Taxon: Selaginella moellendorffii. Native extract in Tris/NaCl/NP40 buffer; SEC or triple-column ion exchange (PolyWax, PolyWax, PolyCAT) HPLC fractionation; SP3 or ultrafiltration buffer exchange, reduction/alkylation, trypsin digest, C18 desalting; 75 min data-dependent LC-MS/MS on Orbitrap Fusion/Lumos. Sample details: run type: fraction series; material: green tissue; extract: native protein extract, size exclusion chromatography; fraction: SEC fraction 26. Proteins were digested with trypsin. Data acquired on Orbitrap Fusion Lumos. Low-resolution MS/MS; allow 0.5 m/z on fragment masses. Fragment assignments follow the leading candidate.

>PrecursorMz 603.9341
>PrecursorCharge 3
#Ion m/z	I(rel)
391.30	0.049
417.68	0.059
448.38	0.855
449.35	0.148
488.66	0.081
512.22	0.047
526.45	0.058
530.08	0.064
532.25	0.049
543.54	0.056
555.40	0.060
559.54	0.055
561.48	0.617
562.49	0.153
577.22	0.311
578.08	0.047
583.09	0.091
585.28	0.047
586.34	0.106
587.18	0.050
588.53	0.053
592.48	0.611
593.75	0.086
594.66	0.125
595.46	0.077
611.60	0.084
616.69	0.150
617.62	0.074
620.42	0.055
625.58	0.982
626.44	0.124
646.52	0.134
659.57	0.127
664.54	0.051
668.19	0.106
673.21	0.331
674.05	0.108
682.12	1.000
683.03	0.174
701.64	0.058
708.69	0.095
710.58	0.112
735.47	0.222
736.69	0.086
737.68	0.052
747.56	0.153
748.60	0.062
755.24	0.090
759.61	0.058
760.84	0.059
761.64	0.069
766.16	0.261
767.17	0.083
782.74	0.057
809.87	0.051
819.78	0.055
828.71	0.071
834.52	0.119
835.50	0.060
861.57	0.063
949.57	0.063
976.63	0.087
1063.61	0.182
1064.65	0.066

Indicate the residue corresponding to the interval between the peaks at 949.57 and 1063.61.
Measured gap 114.04 versus residue mass 114.04: a match to asparagine (N).

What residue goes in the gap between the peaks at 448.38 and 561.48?
Gap of 113.10 observed, consistent with residue mass 113.08 for leucine or isoleucine (L/I).

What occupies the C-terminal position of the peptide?
Arginine (R).

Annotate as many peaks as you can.
y3 (391.30) | y4 (448.38) | y4 M+1 (449.35) | y5-H2O (543.54) | y5 (561.48) | y5 M+1 (562.49) | b5 (620.42) | b10²⁺ (625.58) | b11-H2O²⁺ (673.21) | b11²⁺ (682.12) | b12²⁺ (710.58) | b6 (735.47) | y6 (747.56) | y6 M+1 (748.60) | b7 (834.52) | b7 M+1 (835.50) | y7 (861.57) | b8 (949.57) | y8 (976.63) | b9 (1063.61) | b9 M+1 (1064.65)

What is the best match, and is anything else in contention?
HM(ox)TAYDVDNWLGTDR, probability 99%

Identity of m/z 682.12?
The signal at m/z 682.12 is annotated b11²⁺: the first 11 residues (HMTAYDVDNWL), charge 2+.

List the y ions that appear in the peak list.
y3, y4, y5, y6, y7 and y8.

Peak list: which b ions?
b5, b6, b7, b8, b9, b10, b11 and b12.